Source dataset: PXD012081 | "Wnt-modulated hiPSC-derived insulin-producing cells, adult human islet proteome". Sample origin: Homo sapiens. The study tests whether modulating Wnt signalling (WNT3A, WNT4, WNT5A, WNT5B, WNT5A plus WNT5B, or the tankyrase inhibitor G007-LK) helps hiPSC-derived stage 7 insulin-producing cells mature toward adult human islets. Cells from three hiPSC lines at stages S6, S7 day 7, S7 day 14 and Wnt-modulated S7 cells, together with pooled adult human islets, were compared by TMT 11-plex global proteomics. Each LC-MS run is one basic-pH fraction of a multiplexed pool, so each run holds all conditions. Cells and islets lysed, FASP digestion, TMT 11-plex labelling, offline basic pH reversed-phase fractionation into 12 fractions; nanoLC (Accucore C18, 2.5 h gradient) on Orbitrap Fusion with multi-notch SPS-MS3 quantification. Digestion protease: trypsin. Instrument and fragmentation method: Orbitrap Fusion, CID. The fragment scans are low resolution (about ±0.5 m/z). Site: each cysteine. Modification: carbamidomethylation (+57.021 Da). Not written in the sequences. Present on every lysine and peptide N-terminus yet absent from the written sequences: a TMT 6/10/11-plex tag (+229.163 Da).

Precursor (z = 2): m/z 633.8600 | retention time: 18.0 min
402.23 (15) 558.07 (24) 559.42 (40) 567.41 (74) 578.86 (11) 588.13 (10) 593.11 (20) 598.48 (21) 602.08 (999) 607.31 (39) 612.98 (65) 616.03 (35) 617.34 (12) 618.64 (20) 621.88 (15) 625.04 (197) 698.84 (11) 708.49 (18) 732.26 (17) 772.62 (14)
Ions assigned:
559.42  b3
598.48  b4-H2O
625.04  precursor-H2O²⁺
Proposed peptides:
1. SLEGM[Oxidation]QK | probable
Modified residues: oxidation on M5; Molecular formula: C48[13C]8H97N11[15N]2O17S; Precursor mass error: -0.1 ppm; Cleavages seen: 1 of 6; Source protein: Anaphase-promoting complex subunit 7 (ANAPC7, Q9UJX3); Position in protein: 511-517